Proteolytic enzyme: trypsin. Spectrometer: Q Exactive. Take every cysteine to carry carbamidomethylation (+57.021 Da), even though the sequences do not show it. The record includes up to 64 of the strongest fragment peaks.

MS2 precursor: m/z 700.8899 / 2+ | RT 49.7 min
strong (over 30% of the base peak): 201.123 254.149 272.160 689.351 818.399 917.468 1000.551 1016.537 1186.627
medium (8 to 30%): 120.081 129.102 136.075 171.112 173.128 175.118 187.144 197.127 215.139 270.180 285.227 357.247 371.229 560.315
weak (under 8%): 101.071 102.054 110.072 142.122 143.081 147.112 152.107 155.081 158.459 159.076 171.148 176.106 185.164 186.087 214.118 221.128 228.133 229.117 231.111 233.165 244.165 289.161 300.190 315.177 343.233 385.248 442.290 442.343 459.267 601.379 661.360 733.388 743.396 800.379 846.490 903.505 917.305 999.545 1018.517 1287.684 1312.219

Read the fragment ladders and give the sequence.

Taking the precursor at m/z 700.8899 with its charge of 2+, we get a neutral mass of 1399.765 Da.

y ladder, read from the C-terminal end, beginning with water plus a proton (19.018):
y1 175.118: +156.100 = R
y2 289.161: +114.043 = N
y4 459.267: +170.106 = a mass that would fit A + V, or G + L/I
y5 560.315: +101.048 = T
y6 689.351: +129.036 = E
y7 818.399: +129.048 = E
y8 917.468: +99.069 = V
y9 1016.537: +99.069 = V
y(n) 1287.684: +271.147 = a mass that would fit D + R
Taking the last y ion from MH+ leaves 113.09 = L/I

We read the b series from the N-terminus, starting from a proton (1.007):
b2 215.139: +214.132 = a mass that would fit L/I + T
b3 272.160: +57.021 = G
b4 385.248: +113.088 = L/I

From b 215.139, y 1287.684 and the neutral mass: 101.04 = T

The steps fix LTGLVVEET[170.106]NR, where a mass stands for residues that they leave open. Each L may be isoleucine.

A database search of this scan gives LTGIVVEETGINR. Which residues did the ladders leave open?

Gap 170.106 -> GI (170.106)
Its calculated mass is 1399.767 Da, and the precursor gives 1399.765.

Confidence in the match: 99%
Assignments: {"imm E": 102.054, "int. TG": 159.076, "int. GI": 171.112, "y1": 175.118, "a2": 187.144, "b2-H2O": 197.127, "int. VE-CO": 201.123, "b2": 215.139, "int. IN": 228.133, "int. VE": 229.117, "a3": 244.165, "b3-H2O": 254.149, "int. GIV": 270.180, "b3": 272.160, "y2": 289.161, "a4": 357.247, "int. TGIV": 371.229, "b4": 385.248, "y4": 459.267, "y5": 560.315, "y6": 689.351, "y7": 818.399, "y8": 917.468, "y9": 1016.537, "y12": 1287.684}